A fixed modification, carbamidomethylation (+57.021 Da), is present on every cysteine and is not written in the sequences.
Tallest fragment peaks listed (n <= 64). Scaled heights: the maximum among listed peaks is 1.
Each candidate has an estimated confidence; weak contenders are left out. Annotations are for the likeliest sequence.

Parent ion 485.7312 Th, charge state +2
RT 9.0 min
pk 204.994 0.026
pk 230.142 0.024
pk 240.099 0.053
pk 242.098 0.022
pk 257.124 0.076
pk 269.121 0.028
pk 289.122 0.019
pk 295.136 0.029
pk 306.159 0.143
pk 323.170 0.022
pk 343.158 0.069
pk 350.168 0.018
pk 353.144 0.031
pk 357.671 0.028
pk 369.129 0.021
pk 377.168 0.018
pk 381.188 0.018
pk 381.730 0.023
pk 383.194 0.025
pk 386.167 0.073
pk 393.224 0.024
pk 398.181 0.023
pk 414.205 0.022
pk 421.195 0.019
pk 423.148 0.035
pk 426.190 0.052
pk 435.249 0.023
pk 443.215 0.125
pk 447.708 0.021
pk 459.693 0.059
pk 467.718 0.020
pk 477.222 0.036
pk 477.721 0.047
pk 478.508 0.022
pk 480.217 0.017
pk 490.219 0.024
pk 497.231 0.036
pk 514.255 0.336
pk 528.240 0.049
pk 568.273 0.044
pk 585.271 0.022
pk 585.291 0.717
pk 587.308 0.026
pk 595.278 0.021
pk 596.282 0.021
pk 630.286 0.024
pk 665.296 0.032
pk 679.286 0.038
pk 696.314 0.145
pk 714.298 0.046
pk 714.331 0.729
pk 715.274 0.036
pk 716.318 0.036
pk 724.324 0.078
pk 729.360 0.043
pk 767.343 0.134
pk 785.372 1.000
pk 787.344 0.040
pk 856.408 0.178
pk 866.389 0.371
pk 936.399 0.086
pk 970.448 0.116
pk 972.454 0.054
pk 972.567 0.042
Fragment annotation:
306.159: y2 +MR
443.215: y3 +H
514.255: y4 +A
585.291: y5 +A
714.331: y6 +E
357.671: y6++
785.372: y7 +A
856.408: y8 +A
257.124: b3 +NAA
386.167: b4 +E
528.240: b6 +AA
665.296: b7 +H
426.190: y3-NH3
497.231: y4-NH3
240.099: b3-NH3
970.448: p
343.158: int(AAEA)
Peptide candidates:
  NAAEAAHMR (confidence 0.99)
Molecular formula: C38H63N15O13S | Mass error: +2.9 ppm | Intensity explained: 65% | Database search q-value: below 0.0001 | Neutral mass: 969.448 Da

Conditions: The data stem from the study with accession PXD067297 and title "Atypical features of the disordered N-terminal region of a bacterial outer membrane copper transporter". Sampled organism(s): Caulobacter vibrioides NA1000. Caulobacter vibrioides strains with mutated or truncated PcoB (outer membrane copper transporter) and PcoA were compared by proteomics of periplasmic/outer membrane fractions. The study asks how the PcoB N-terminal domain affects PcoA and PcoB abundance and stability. Experimental condition: strain: NA1000; medium: PYE. The proteins had been digested by trypsin. Instrument used: timsTOF Pro.